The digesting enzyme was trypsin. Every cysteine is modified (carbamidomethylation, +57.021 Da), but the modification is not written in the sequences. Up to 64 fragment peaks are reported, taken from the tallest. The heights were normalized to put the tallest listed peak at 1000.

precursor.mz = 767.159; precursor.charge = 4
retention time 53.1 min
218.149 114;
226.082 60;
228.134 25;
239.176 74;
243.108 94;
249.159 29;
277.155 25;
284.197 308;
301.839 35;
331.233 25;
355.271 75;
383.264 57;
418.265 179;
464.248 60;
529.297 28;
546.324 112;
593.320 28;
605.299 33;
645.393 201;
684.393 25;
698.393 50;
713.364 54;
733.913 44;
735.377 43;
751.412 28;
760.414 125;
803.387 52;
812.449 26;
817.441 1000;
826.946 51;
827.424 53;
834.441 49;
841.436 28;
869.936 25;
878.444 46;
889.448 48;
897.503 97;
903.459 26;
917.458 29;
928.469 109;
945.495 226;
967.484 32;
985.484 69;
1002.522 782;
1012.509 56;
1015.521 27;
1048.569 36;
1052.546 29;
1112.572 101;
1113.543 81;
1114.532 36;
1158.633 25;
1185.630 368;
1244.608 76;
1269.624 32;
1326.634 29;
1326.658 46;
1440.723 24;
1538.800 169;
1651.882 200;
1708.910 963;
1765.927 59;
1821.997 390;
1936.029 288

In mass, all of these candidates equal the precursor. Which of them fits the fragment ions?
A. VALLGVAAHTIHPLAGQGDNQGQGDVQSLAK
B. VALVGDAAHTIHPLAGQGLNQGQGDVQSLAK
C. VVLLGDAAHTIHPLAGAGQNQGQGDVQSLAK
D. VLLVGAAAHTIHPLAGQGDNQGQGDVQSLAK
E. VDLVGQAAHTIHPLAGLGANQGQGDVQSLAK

Choose B, VALVGDAAHTIHPLAGQGLNQGQGDVQSLAK.

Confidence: 0.99
Fragment annotation: y8+ (817.441), b18+ (1708.910), y10+ (1002.522), b19+ (1821.997), b12+ (1185.630), b3+ (284.197), b20+ (1936.029), y9+ (945.495), y6+ (645.393), b17+ (1651.882), y4+ (418.265), y7+ (760.414), y2+ (218.149), y5+ (546.324), y9-NH3+ (928.469), y11-H2O+ (1112.572), int(NQ) (243.108), y11-NH3+ (1113.543), y12+ (1244.608), a4+ (355.271), y10-NH3+ (985.484), y9-H2O++ (464.248), y18-H2O+ (1765.927), b4+ (383.264), y17-NH3++ (827.424), b14++ (698.393), b9+ (834.441), b15++ (733.913), b11+ (1048.569), b22-NH3++ (1052.546), y5-NH3+ (529.297), b12++ (593.320), y3+ (331.233), int(LN) (228.134)